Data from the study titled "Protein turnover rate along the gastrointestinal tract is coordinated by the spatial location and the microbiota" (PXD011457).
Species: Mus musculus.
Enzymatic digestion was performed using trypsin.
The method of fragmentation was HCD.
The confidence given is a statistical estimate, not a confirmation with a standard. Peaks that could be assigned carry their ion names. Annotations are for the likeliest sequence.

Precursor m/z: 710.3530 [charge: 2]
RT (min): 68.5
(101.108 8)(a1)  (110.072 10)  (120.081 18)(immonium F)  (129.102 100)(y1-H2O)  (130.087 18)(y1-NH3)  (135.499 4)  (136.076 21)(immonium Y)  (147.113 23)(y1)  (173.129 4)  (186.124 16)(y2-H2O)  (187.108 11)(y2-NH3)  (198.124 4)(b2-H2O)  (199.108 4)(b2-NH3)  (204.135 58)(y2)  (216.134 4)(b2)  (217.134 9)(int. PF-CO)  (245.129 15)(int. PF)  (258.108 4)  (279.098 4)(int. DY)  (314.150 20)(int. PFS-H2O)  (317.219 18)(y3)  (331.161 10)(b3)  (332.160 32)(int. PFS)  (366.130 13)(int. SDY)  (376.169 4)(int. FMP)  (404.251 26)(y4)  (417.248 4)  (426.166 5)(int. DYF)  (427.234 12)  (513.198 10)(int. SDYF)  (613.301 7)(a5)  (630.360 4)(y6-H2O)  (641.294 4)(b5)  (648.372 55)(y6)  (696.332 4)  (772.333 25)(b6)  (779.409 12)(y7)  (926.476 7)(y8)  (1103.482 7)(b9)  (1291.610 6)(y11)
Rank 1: KSDYFMPFSIGK
Confidence: 99%
Chemical formula: C67H98N14O18S
Error: +0.7 ppm
Matched intensity: 93%
Bonds covered: 10 of 11
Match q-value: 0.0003
Neutral mass: 1418.691 Da